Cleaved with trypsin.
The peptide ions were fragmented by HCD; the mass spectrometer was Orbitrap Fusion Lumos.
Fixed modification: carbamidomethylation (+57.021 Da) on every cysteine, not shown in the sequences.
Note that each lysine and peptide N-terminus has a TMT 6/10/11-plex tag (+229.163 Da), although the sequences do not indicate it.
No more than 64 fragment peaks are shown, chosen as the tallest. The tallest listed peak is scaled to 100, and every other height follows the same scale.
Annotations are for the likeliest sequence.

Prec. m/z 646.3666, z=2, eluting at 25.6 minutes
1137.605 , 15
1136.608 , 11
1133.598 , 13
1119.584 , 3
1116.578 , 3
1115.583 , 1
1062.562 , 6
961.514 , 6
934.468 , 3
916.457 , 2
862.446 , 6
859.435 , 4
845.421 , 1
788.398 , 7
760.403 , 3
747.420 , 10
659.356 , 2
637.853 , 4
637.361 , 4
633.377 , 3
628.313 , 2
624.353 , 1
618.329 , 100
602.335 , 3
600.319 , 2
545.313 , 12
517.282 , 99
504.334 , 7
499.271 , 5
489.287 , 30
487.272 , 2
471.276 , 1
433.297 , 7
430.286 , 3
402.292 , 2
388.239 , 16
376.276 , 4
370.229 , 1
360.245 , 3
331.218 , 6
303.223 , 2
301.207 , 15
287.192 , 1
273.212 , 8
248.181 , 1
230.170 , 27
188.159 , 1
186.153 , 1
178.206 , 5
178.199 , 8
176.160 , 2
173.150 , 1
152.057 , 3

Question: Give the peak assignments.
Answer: whole tag = 230.17, a(1) = 303.22, b(1) = 331.22, y(1) = 376.28, a(2) = 402.29, b(2) = 430.29, y(2) = 433.30, y(3) = 504.33, b(3) = 545.31, y(4) = 633.38, parent-H2O 2+ = 637.36, parent-NH3 2+ = 637.85, b(4) = 659.36, y(5) = 747.42, a(5) = 760.40, b(5) = 788.40, y(6)-NH3 = 845.42, b(6) = 859.44, y(6) = 862.45, b(7) = 916.46, y(7) = 961.51

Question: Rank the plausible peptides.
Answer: TVDNEAGK (prob. 99%)